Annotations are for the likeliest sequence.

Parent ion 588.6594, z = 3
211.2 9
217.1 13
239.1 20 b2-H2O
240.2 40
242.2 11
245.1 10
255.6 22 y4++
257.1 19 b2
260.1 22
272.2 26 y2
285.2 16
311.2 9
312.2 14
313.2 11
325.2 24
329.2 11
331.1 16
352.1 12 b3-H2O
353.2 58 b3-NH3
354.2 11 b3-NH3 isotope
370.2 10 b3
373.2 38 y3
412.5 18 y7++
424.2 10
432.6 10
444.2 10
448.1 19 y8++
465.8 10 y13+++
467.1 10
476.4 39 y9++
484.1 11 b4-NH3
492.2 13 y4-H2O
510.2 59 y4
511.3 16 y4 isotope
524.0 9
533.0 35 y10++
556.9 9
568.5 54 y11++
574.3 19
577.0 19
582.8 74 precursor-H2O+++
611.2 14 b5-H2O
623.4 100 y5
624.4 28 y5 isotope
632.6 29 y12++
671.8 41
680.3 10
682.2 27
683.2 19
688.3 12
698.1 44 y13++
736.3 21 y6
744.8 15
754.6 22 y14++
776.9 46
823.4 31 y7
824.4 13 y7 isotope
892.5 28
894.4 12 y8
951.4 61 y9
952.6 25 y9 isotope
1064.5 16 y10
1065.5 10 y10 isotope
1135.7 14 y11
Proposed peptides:
1) QQIMQALGASIIHTPR (confidence 99%)
Formula: C76H130N24O22S
Calculated monoisotopic mass: 1762.9512 Da
Share of listed intensity explained: 67%
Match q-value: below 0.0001
Protein's organism: Bacillus subtilis

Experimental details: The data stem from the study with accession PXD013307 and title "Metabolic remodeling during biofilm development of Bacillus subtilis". Organism(s): Bacillus subtilis subsp. subtilis NCIB 3610 = ATCC 6051 = DSM 10. Recorded for this sample: strain: NCIB 3610; material: pellicle biofilm cells; time: 32 h. The protease used was trypsin. The data were collected using HCD fragmentation. MS2 resolution: low (0.5 m/z tolerance).